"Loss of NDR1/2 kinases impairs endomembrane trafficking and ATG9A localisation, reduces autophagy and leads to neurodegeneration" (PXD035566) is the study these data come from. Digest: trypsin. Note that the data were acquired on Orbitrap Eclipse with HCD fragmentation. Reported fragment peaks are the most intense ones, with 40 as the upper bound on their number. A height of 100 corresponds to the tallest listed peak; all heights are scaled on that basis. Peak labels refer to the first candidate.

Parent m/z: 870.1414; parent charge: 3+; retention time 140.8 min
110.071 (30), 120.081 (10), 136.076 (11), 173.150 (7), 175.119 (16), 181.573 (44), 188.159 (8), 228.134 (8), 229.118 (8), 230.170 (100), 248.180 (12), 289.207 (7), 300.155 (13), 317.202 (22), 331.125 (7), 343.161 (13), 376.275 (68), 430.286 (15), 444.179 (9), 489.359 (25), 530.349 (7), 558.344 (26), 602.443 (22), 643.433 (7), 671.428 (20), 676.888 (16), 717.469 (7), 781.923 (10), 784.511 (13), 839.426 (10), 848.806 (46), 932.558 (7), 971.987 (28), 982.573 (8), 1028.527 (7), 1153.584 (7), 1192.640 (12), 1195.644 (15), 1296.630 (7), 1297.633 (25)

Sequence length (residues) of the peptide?
The peptide has 18 residues.

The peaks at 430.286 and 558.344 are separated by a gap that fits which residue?
That is a gap of 128.058, so it matches glutamine (Q) (residue mass 128.059).

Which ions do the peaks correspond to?
230.170  intact tag
376.275  y1
848.806  precursor-CH4SO^3
558.344  b3
489.359  y2
317.202  b1
602.443  y3
671.428  b4
430.286  b2
784.511  b5
1192.640  y8
781.923  y11^2
982.573  b7-CH4SO
717.469  y4
932.558  y6
530.349  a3
289.207  a1
643.433  a4
331.125  int(SQD)

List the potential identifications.
[TMT6plex]-SLQLLM[Oxidation]DRVDEMSQDIIK[TMT6plex], highly likely, 95%

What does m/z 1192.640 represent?
The annotation at m/z 1192.640 is y8, which stands for the last 8 residues (EMSQDIIK), charge 1+.

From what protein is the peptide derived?
Eukaryotic translation initiation factor 3 subunit H (Eif3h, Q91WK2), residues 242 to 259.

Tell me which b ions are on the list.
b1, b2, b3, b4 and b5.